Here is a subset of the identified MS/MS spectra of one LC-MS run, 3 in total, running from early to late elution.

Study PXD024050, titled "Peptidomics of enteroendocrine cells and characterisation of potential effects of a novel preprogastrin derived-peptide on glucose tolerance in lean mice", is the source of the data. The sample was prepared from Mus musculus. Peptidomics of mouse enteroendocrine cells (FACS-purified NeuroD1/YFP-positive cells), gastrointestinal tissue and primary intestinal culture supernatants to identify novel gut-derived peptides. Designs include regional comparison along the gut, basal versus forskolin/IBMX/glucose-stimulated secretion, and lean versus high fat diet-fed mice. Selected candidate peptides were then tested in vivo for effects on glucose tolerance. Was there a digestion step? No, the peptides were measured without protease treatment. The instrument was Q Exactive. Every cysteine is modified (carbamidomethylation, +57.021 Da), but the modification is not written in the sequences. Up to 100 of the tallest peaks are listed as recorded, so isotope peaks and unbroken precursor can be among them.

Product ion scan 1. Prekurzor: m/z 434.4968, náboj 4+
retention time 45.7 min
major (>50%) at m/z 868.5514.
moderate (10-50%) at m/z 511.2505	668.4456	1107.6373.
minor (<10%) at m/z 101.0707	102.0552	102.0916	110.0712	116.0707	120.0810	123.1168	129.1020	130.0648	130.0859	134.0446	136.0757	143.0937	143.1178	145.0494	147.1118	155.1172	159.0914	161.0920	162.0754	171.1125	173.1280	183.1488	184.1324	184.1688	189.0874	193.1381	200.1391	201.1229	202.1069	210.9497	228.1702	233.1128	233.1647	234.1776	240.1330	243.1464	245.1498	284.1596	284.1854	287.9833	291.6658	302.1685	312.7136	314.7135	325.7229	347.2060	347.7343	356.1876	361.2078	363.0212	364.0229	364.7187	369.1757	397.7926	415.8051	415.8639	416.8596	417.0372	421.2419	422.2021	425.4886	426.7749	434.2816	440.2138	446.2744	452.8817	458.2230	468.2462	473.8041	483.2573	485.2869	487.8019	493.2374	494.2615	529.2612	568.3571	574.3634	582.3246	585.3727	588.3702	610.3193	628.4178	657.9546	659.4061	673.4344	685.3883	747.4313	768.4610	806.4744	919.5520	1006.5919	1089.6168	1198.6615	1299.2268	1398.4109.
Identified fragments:
102.0552  a(1)
120.0810  imm(F)
134.0446  y(1)
233.1128  y(2)
284.1596  internal TSL-H2O
302.1685  internal TSL
347.2060  internal FAK
356.1876  b(7)-H2O++
361.2078  y(3)
369.1757  b(3)-H2O
440.2138  b(4)-H2O
446.2744  internal FAKV
458.2230  b(4)
511.2505  b(5)-H2O
529.2612  b(5)
588.3702  y(5)
610.3193  b(6)-H2O
659.4061  y(6)
806.4744  y(7)
919.5520  y(8)
1006.5919  y(9)
1107.6373  y(10)
Sequence: EEKAAVTSLFAKVKVD (99%)
Modified residues: none | Calculated mass: 1733.9564 Da | Intensity explained: 22% | Backbone bonds with an ion: 11 of 15 | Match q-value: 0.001 | Protein match: Hemoglobin fetal subunit beta (P02081) | Protein's organism: Bos taurus

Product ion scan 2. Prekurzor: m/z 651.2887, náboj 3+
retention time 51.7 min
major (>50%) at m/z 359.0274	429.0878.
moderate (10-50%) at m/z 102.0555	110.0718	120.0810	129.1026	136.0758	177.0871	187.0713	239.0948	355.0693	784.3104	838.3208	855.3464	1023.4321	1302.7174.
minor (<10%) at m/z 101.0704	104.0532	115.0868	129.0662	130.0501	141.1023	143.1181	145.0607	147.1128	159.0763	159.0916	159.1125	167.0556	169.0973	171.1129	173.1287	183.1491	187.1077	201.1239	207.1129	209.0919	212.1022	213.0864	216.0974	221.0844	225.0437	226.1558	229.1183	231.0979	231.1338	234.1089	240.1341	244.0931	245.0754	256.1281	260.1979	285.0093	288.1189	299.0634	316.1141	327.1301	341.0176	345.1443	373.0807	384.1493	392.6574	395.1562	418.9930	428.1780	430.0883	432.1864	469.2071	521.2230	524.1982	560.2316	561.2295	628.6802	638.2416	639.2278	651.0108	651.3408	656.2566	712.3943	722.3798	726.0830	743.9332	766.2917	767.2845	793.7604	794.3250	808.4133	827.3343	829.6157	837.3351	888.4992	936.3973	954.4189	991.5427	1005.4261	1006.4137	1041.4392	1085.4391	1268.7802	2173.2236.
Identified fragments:
101.0704  a(1)
102.0555  imm(E)
120.0810  imm(F)
159.0763  y(2)-H2O
177.0871  y(2)
209.0919  b(2)-NH3
216.0974  y(3)-H2O
234.1089  y(3)
288.1189  internal GTE
316.1141  internal GEE
345.1443  y(4)-H2O
395.1562  b(4)-NH3
521.2230  y(6)
524.1982  b(5)-NH3
560.2316  y(7)-H2O
638.2416  b(6)-H2O
639.2278  b(6)-NH3
656.2566  b(6)
766.2917  b(7)-H2O
767.2845  b(7)-NH3
784.3104  b(7)
794.3250  y(9)-H2O
837.3351  b(8)-H2O
838.3208  b(8)-NH3
855.3464  b(8)
936.3973  b(9)-H2O
954.4189  b(9)
1023.4321  b(10)-H2O
1041.4392  b(10)
Sequence: QPGEEDQAVSVSFGGTEGSA (90%)
Modified residues: none | Calculated mass: 1950.8443 Da | Intensity explained: 30% | Backbone bonds with an ion: 8 of 19 | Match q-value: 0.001 | Protein match: Defensin, alpha, 42 (Defa42, D3YX03) | Protein's organism: Mus musculus

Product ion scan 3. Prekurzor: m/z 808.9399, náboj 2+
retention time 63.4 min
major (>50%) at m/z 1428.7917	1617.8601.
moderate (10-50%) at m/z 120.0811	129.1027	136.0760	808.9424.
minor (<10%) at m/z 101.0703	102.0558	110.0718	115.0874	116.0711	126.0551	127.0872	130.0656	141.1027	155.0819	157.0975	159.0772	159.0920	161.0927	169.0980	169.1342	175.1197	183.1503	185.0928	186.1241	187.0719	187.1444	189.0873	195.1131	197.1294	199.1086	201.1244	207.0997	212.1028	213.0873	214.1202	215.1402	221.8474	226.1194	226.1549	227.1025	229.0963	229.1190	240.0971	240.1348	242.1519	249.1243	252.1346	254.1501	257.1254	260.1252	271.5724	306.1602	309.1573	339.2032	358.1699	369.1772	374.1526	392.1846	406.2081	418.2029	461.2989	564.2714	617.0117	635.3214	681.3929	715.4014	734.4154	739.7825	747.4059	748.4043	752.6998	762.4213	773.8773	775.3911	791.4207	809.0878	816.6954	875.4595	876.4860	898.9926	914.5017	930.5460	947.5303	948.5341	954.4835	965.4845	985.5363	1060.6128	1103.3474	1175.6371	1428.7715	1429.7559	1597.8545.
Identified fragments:
102.0558  imm(E)
161.0927  a(2)
175.1197  y(1)
189.0873  b(2)
254.1501  internal PGV
306.1602  y(2)
369.1772  internal PGVD
635.3214  y(5)
748.4043  y(6)
808.9424  prec++
876.4860  y(7)
947.5303  y(8)
948.5341  y(8) iso1
1060.6128  y(9)
1175.6371  y(10)
1428.7917  y(13)
Sequence: STPGVDLAKILSEMR (99%)
Modified residues: none | Calculated mass: 1615.8603 Da | Intensity explained: 42% | Backbone bonds with an ion: 9 of 14 | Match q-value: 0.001 | Protein match: Keratin, type I cytoskeletal 19 (Krt19, P19001) | Protein's organism: Mus musculus